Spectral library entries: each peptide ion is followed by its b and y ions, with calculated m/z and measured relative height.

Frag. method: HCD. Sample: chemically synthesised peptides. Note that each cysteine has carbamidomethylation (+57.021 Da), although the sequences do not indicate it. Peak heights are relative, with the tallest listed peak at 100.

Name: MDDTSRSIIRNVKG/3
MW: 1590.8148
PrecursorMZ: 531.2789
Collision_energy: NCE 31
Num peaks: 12
204.134 3 y2
247.075 9 b2
362.102 3 b3
565.344 4 y10 2+
573.347 1 y5
615.867 16 y11 2+
645.317 3 b11 2+
673.381 41 y12 2+
686.431 2 y6
694.851 6 b12 2+
730.894 100 y13 2+
758.899 2 b13 2+

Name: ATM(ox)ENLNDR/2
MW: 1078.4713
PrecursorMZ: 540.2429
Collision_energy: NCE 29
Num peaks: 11
173.092 12 b2
175.119 22 y1
290.146 7 y2
320.127 7 b3
404.189 22 y3
454.201 33 y7 2+
504.724 11 y8 2+
517.273 22 y4
631.316 53 y5
760.358 100 y6
907.394 48 y7

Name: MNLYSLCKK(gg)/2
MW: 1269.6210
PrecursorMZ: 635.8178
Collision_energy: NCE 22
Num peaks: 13
246.091 68 b2
261.156 20 y1
359.175 56 b3
389.251 10 y2
513.276 18 y7 2+
522.238 16 b4
549.281 33 y3
570.298 23 y8 2+
662.365 24 y4
749.397 100 y5
912.461 97 y6
1010.480 9 b8
1025.545 40 y7

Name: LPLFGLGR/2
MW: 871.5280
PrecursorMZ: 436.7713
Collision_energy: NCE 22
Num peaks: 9
211.144 19 b2
324.228 6 b3
331.703 3 y6 2+
380.229 100 y7 2+
402.246 15 y4
471.297 3 b4
549.314 26 y5
662.398 27 y6
759.451 11 y7

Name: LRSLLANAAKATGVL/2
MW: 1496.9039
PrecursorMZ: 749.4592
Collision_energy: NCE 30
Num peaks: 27
132.102 4 y1
231.170 4 y2
270.192 5 b2
288.192 5 y3
357.224 4 b3
384.740 6 b7 2+
389.239 4 y4
420.259 7 b8 2+
455.777 2 b9 2+
460.277 4 y5
470.309 8 b4
519.825 5 b10 2+
555.343 57 b11 2+
583.393 21 b5
588.372 14 y6
605.867 32 b12 2+
634.378 25 b13 2+
654.430 18 b6
659.409 4 y7
683.912 50 b14 2+
692.917 17 y14 2+
730.446 3 y8
768.473 22 b7
839.510 30 b8
910.547 100 b9
1038.642 38 b10
1109.679 13 b11

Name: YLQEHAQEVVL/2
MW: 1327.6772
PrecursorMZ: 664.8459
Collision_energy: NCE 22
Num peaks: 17
132.102 5 y1
231.170 39 y2
277.155 3 b2
330.239 3 y3
435.709 2 b7 2+
500.230 42 b8 2+
526.772 1 y9 2+
534.256 1 b4
549.764 100 b9 2+
599.299 32 b10 2+
742.352 3 b6
870.410 6 b7
924.479 1 y8
999.453 33 b8
1052.537 4 y9
1098.521 92 b9
1197.590 11 b10

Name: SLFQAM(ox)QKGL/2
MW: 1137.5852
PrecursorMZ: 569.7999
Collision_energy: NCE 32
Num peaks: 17
132.102 5 y1
189.123 15 y2
201.123 77 b2
317.218 29 y3
348.192 17 b3
396.208 6 y7 2+
445.277 16 y4
469.742 30 y8 2+
476.250 3 b4
504.253 3 b9 2+
547.287 5 b5
592.312 27 y5
663.349 100 y6
694.323 2 b6
791.408 38 y7
938.476 58 y8
1007.498 4 b9

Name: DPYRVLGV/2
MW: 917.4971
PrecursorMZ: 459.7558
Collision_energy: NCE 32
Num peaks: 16
118.086 41 y1
175.108 58 y2
213.087 13 b2
266.629 12 b4 2+
288.192 8 y3
316.164 8 b5 2+
372.706 4 b6 2+
401.216 3 b7 2+
402.242 38 y7 2+
532.251 40 b4
543.361 32 y5
631.320 40 b5
706.425 100 y6
744.404 24 b6
801.425 26 b7
803.477 10 y7

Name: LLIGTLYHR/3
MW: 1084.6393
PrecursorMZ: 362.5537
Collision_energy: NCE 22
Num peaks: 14
175.119 7 y1
227.175 36 b2
238.124 2 y3 2+
294.666 7 y4 2+
312.178 12 y2
345.190 16 y5 2+
373.701 53 y6 2+
430.243 100 y7 2+
475.241 35 y3
486.785 20 y8 2+
588.325 17 y4
689.373 12 y5
746.394 54 y6
859.478 2 y7

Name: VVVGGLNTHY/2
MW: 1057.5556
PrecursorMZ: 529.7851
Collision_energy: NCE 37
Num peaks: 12
182.081 5 y1
199.144 100 b2
298.213 2 b3
319.140 88 y2
355.234 1 b4
420.188 28 y3
534.231 17 y4
647.315 5 y5
704.336 15 y6
761.358 70 y7
860.426 47 y8
959.495 3 y9

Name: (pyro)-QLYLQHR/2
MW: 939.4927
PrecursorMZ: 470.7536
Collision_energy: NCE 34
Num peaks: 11
175.119 39 y1
225.123 5 b2
277.164 19 y4 2+
312.178 60 y2
358.696 27 y5 2+
388.187 22 b3
415.238 3 y6 2+
440.236 100 y3
501.271 6 b4
553.320 73 y4
716.384 26 y5